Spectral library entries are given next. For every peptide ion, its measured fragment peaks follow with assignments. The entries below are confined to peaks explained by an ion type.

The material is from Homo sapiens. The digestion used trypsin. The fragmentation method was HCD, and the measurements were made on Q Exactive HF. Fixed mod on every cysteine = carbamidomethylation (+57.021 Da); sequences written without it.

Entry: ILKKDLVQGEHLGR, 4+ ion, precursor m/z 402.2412
158.092	154	y1-NH3
175.119	312	y1
199.181	728	a2
201.123	225	int(DL-CO)
229.118	265	int(DL)
232.141	560	y2
241.644	346	y4 2+
242.188	245	b4 2+
345.225	818	y3
389.700	523	y7-H2O 2+
390.195	999	y7-NH3 2+
398.706	225	y7 2+
448.241	323	y8 2+
460.595	504	y12 3+
460.933	572	y12 3+ isotope
482.279	459	y4
498.292	745	y13 3+
562.292	289	y10 2+
617.834	170	y11-NH3 2+
626.342	879	y11 2+
668.347	755	y6
779.375	206	y7-NH3
796.404	533	y7
ID confidence: secure

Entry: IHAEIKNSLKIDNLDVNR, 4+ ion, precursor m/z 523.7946
175.119	617	y1
251.150	694	b2
388.229	488	y3
451.238	275	b4
503.256	999	y4
624.382	404	b11 2+
660.356	359	y17 3+
700.882	387	y12 2+
845.414	326	y7
958.479	369	y8
ID confidence: secure

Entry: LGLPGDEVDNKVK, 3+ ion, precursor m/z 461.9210
102.056	35	immonium E
127.087	41	int(PG-CO)
129.103	198	y1-H2O
130.087	111	y1-NH3
143.118	143	a2
147.113	152	y1
155.082	72	int(PG)
171.113	151	b2
243.144	29	int(NK)
244.663	33	y4 2+
246.182	79	y2
270.109	160	int(PGD)
284.196	56	b3
302.097	27	int(GDE)
358.170	26	int(DNK)
367.523	78	y10 3+
399.151	118	int(PGDE)
457.242	22	int(VDNK)
488.319	98	y4
498.219	47	int(PGDEV)
502.256	82	y9 2+
541.777	66	y10-H2O 2+
542.277	85	y10-NH3 2+
550.783	999	y10 2+
603.348	127	y5
607.320	31	y11 2+
613.244	101	int(PGDEVD)
635.838	26	y12 2+
702.410	94	y6
831.455	66	y7
946.479	77	y8
1003.506	211	y9
1100.550	63	y10
ID confidence: secure